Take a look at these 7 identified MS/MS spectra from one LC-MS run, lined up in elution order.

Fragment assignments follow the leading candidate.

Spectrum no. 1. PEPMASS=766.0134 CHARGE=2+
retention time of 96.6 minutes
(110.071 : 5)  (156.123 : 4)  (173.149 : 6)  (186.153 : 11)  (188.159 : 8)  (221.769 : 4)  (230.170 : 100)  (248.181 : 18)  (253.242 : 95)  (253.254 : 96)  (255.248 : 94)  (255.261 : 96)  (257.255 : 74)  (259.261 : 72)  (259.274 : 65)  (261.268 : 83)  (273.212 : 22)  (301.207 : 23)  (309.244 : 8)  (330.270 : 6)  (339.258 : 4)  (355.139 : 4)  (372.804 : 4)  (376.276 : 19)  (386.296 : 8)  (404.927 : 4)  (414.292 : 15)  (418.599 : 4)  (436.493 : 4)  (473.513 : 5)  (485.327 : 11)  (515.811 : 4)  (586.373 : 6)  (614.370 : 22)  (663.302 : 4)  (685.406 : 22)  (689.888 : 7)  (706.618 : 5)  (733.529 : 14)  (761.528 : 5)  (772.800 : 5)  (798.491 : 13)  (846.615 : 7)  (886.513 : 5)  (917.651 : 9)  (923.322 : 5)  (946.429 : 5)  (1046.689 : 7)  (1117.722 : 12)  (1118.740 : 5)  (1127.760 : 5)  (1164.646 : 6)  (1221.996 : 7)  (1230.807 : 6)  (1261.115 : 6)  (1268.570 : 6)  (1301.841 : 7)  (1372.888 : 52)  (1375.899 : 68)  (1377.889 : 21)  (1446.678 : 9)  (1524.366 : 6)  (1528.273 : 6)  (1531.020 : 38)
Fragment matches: [(230.170, "tag ion"), (1531.020, "p"), (301.207, "b1"), (685.406, "b5"), (614.370, "b4"), (273.212, "a1"), (376.276, "y1"), (414.292, "b2"), (733.529, "y2"), (798.491, "b6"), (1117.722, "y6"), (485.327, "b3"), (917.651, "y4"), (386.296, "a2"), (1046.689, "y5"), (846.615, "y3"), (586.373, "a4"), (1230.807, "y7")]
Sequence: [TMT6plex]-ALAEALK[TMT6plex]K[TMT6plex] (confidence 99%)

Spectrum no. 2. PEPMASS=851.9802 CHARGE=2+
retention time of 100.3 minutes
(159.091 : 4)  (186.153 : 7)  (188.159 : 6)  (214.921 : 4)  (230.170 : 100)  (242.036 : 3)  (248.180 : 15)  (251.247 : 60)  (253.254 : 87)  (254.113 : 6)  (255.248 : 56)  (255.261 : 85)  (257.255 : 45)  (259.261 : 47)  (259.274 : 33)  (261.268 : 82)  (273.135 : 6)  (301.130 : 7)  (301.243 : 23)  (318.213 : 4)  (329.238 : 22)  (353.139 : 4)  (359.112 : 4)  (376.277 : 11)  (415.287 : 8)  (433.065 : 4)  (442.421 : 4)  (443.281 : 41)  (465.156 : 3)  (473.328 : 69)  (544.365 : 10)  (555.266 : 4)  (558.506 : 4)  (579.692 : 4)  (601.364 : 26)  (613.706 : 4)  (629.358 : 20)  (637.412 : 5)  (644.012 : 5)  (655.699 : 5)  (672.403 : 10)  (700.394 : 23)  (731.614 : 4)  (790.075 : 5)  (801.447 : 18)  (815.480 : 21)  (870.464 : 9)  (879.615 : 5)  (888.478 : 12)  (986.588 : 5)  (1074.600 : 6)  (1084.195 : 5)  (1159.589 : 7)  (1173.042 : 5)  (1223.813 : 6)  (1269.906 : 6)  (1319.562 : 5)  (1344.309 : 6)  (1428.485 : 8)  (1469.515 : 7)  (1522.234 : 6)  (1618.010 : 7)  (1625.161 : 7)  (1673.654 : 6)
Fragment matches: [(230.170, "tag ion"), (473.328, "y2"), (443.281, "b2"), (601.364, "a3"), (700.394, "b4"), (301.243, "a1"), (329.238, "b1"), (815.480, "y6"), (629.358, "b3"), (801.447, "b5"), (888.478, "b6"), (376.277, "y1"), (544.365, "y3"), (672.403, "a4"), (870.464, "b6-H2O"), (415.287, "a2"), (1159.589, "b9"), (1074.600, "y9"), (159.091, "immonium W")]
Sequence: [TMT6plex]-VNWATSPSSAPK[TMT6plex] (confidence 99%)

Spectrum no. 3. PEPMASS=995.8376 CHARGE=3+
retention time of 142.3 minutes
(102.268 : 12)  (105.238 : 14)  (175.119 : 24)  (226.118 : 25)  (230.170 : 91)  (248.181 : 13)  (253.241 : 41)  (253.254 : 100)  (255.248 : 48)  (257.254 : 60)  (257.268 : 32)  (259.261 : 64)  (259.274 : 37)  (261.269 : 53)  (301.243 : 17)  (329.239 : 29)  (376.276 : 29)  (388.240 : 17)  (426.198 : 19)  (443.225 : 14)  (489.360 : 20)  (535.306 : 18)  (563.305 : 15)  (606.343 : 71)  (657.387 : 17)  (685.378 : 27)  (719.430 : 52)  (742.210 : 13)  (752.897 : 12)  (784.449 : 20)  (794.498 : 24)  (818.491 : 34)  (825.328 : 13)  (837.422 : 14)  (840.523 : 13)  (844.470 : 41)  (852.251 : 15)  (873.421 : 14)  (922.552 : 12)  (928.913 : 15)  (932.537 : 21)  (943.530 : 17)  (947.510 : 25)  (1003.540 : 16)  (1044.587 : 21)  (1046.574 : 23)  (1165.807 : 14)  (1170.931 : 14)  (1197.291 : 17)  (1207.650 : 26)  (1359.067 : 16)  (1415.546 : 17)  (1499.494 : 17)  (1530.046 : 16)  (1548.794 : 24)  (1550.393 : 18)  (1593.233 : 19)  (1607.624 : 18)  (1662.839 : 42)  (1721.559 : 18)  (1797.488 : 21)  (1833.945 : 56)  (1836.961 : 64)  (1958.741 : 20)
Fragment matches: [(230.170, "tag ion"), (606.343, "b4"), (719.430, "b5"), (818.491, "b6"), (376.276, "y1"), (794.498, "y5"), (1046.574, "b8"), (932.537, "b7"), (489.360, "y2"), (535.306, "b3"), (388.240, "b2"), (922.552, "y7")]
Sequence: [TMT6plex]-SAFAIVNNPQAEQGC[Carbamidomethyl]SC[Carbamidomethyl]GASFALK[TMT6plex] (confidence 90%)

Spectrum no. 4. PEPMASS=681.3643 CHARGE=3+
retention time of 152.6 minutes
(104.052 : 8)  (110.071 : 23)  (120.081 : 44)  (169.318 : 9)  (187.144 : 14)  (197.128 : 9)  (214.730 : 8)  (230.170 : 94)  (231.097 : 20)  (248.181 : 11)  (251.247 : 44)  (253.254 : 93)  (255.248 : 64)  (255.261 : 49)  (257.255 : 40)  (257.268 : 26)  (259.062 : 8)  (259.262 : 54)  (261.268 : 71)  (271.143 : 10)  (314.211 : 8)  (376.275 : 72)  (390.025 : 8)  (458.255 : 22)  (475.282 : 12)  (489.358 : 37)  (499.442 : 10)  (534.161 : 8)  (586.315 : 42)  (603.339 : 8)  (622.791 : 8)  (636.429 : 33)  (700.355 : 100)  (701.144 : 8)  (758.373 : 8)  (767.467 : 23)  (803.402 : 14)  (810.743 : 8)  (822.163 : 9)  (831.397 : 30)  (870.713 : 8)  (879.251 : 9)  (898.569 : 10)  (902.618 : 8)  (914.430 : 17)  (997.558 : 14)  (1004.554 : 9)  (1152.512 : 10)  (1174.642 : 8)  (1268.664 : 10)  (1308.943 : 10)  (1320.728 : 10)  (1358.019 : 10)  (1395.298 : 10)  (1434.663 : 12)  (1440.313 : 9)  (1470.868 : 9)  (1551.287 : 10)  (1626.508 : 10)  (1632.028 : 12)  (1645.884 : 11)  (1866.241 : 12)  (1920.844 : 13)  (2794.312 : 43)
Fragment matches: [(700.355, "b5"), (230.170, "tag ion"), (376.275, "y1"), (120.081, "immonium F"), (586.315, "b4"), (489.358, "y2"), (636.429, "y3"), (831.397, "b6"), (767.467, "y4"), (458.255, "b3"), (914.430, "b7-H2O"), (803.402, "a6"), (997.558, "y6"), (104.052, "immonium M")]
Sequence: [TMT6plex]-GGNQNMTITEMFLK[TMT6plex] (confidence 99%)

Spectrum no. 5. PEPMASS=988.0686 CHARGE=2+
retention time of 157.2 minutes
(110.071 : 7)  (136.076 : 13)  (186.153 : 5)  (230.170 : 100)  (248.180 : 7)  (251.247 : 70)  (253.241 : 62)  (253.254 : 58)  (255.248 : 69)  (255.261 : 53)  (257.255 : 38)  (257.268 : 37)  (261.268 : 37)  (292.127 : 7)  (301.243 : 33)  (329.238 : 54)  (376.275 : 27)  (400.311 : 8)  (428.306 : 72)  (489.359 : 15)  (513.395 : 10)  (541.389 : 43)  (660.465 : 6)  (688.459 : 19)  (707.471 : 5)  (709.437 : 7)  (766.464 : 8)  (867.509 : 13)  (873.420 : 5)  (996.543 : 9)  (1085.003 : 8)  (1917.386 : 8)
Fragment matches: [(230.170, "tag ion"), (428.306, "b2"), (329.238, "b1"), (541.389, "b3"), (301.243, "a1"), (376.275, "y1"), (688.459, "b4"), (489.359, "y2"), (867.509, "y6"), (136.076, "immonium Y"), (513.395, "a3"), (766.464, "y5"), (400.311, "a2"), (709.437, "y4"), (660.465, "a4")]
Sequence: [TMT6plex]-VVLFYQETGGYLK[TMT6plex] (confidence 99%)

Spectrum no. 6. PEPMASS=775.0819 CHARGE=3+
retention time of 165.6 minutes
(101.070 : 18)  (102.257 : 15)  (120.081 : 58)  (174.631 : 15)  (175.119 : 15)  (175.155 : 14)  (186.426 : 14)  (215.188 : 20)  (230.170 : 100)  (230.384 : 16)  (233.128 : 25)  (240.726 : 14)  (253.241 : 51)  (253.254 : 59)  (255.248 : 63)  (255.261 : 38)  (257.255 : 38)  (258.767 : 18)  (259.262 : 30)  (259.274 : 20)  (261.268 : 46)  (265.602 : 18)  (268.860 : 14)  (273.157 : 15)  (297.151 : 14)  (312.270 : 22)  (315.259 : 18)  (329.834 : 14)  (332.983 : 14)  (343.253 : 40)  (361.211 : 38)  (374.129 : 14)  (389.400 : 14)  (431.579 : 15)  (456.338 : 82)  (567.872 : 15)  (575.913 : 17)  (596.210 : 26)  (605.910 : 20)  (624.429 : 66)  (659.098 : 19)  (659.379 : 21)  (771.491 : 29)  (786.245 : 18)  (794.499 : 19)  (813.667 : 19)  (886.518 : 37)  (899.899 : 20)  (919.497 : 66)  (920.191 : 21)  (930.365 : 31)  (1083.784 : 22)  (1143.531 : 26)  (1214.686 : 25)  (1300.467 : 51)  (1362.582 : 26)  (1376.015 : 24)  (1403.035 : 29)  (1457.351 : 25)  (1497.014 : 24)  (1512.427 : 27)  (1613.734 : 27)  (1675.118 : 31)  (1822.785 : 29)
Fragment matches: [(230.170, "tag ion"), (456.338, "b2"), (919.497, "y8"), (624.429, "b4"), (120.081, "immonium F"), (343.253, "b1"), (886.518, "b6"), (771.491, "b5"), (659.379, "y6"), (315.259, "a1"), (101.070, "immonium Q"), (175.119, "y1")]
Sequence: [TMT6plex]-ILPAFDTQTGMPYGTVNLR (confidence 90%)

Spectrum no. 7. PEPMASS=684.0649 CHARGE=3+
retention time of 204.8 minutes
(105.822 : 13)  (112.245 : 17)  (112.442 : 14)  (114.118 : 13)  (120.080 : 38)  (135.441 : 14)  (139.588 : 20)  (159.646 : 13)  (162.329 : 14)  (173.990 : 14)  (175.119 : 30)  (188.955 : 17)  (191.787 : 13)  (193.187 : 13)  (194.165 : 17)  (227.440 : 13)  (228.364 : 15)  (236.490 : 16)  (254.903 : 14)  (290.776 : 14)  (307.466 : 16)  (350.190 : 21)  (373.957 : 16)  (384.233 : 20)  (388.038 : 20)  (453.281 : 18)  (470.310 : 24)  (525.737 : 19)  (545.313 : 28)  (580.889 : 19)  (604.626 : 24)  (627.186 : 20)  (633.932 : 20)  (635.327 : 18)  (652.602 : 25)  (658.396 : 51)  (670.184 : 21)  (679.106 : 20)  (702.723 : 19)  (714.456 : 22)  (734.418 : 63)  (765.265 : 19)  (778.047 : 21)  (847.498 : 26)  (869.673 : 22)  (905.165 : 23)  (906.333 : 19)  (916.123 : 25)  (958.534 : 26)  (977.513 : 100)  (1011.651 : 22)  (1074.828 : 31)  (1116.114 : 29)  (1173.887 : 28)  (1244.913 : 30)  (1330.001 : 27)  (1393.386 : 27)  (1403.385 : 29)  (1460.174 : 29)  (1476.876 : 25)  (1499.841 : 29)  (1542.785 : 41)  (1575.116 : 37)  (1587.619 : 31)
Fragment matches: [(977.513, "b7"), (734.418, "y6"), (658.396, "b4"), (120.080, "immonium F"), (175.119, "y1"), (545.313, "b3"), (847.498, "y7"), (470.310, "y4"), (453.281, "y4-NH3")]
Sequence: [TMT6plex]-VSELFGDLLITYPVVR (confidence 90%)

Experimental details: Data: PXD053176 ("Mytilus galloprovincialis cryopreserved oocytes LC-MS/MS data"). The material is from Mytilus galloprovincialis. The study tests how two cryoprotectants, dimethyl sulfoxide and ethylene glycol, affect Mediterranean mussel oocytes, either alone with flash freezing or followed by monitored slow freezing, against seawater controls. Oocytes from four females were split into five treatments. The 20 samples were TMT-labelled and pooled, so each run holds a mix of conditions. Protein extraction, acetone precipitation, TCEP reduction, iodoacetamide alkylation, trypsin digestion, TMT10plex labelling, multiplexing and pre-fractionation into 8 fractions; LC-ESI-MS/MS on an LTQ Orbitrap Elite. Sample conditions: material: oocytes; multiplexed conditions: seawater control, DMSO 1.5 M, ethylene glycol 1.5 M, each cryoprotectant with flash freezing or monitored slow freezing; fraction: 7. Digest: trypsin. Which instrument? LTQ Orbitrap Elite.